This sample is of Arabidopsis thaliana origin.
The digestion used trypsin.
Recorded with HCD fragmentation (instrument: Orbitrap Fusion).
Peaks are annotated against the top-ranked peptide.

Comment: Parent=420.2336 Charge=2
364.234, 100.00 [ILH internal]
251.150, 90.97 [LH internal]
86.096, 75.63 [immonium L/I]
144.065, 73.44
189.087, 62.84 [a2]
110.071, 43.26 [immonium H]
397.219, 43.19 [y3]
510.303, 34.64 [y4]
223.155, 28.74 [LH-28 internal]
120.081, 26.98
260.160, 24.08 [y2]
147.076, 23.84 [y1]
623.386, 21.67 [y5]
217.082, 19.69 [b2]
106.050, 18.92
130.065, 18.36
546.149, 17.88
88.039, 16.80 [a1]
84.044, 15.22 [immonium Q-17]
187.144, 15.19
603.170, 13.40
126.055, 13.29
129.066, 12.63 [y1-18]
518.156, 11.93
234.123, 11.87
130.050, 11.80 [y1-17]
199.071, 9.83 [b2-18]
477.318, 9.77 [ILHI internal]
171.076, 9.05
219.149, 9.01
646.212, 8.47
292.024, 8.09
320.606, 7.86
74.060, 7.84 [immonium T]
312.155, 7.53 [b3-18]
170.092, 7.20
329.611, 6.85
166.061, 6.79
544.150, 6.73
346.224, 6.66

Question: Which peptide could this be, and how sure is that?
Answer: DTILHIQ
How sure: 99%
Other contenders: n/a